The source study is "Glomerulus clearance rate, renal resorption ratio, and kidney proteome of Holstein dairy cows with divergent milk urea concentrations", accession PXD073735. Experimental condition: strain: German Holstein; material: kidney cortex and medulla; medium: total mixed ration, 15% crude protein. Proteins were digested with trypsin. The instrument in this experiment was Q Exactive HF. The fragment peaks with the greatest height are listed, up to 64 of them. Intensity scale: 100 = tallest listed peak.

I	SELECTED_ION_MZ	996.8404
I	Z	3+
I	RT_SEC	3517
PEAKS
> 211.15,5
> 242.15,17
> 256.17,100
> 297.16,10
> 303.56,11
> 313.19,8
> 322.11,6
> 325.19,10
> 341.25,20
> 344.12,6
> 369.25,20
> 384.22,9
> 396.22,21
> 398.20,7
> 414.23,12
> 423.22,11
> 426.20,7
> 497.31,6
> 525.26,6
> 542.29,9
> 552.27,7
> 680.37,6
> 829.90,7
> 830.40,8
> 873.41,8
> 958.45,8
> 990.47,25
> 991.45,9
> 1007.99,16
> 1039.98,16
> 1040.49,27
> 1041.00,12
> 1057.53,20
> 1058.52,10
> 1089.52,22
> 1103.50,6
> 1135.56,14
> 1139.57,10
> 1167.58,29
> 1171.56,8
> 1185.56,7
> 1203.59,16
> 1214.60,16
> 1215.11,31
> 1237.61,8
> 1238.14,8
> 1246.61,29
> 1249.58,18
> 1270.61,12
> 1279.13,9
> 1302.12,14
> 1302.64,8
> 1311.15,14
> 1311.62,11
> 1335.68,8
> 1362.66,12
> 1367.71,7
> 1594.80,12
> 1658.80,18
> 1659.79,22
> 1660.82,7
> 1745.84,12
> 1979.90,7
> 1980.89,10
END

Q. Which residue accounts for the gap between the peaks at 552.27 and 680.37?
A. gap=128.10; residue=lysine (K); residue mass=128.09

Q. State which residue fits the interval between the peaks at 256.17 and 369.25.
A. Gap of 113.08 observed, consistent with residue mass 113.08 for leucine or isoleucine (L/I).

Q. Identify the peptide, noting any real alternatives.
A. IAALQSAGVVVSM[Oxidation]SPAQLGTTM[Oxidation]YKEFEK
Certainty: near certain
Other contenders: none close

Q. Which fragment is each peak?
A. internal LQ 242.15, b3 256.17, internal PAQ 297.16, internal ALQ 313.19, internal SM[Oxidation]S 322.11, a4 341.25, b4 369.25, internal AALQ 384.22, y3 423.22, b5 497.31, y4 552.27, y5 680.37, y14^2 829.90, y15^2 873.41, y7 990.47, y18-CH4SO^2 1007.99, y18^2 1039.98, y18^2 iso1 1040.49, y19-CH4SO^2 1057.53, y19^2 1089.52, y21^2 1167.58, y23-CH4SO^2 1214.60, y23-CH4SO^2 iso1 1215.11, y23-H2O^2 1237.61, y23^2 1246.61, y10 1249.58, y24-NH3^2 1302.12, y11 1362.66, y14 1658.80, y14 iso1 1659.79, y15 1745.84, y17 1979.90, y17 iso1 1980.89